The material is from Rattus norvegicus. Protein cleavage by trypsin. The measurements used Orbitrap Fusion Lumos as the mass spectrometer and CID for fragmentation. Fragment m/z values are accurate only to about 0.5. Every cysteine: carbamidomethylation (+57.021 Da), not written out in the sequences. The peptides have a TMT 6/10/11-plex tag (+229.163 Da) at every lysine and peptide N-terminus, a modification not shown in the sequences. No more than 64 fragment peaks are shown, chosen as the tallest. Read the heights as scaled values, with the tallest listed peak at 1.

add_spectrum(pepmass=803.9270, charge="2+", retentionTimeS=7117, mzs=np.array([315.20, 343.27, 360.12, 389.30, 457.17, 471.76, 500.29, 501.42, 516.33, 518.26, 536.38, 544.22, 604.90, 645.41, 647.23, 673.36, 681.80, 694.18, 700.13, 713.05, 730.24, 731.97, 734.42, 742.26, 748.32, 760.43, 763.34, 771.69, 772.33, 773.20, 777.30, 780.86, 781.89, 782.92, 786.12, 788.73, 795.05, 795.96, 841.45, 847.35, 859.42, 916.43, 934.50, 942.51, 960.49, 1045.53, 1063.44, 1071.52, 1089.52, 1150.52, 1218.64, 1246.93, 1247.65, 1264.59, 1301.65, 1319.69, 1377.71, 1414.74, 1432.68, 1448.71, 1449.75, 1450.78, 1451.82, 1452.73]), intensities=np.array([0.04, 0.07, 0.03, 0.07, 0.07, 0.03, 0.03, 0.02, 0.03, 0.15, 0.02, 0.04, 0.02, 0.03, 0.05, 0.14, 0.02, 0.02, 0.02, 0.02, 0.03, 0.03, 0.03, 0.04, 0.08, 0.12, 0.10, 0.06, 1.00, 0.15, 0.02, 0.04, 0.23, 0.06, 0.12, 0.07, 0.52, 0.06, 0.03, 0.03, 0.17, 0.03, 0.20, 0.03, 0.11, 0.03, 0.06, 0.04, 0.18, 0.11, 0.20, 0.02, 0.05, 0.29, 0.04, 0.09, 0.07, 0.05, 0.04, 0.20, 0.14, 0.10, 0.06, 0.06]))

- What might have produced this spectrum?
  LNSESVTEETLR
Probability correct: 99%
Lower-ranked matches: nothing close

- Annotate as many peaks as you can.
    389.30 y3+
  518.26 y4+
  647.23 y5+
  748.32 y6+
  847.35 y7+
  934.50 y8+
  1063.44 y9+
  1150.52 y10+
  1264.59 y11+
  343.27 b1+
  457.17 b2+
  544.22 b3+
  673.36 b4+
  760.43 b5+
  859.42 b6+
  960.49 b7+
  1089.52 b8+
  1218.64 b9+
  1319.69 b10+
  1432.68 b11+
  500.29 y4-H2O+
  916.43 y8-H2O+
  1045.53 y9-H2O+
  1247.65 y11-NH3+
  841.45 b6-H2O+
  942.51 b7-H2O+
  1071.52 b8-H2O+
  1301.65 b10-H2O+
  1414.74 b11-H2O+
  315.20 a1+
  516.33 a3+
  645.41 a4+
  795.05 p-H2O++

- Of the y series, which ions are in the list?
  y3, y4, y5, y6, y7, y8, y9, y10 and y11.

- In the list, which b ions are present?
  b1, b2, b3, b4, b5, b6, b7, b8, b9, b10 and b11.

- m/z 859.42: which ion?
  At m/z 859.42: b6+, corresponding to the first 6 residues (LNSESV), charge 1+.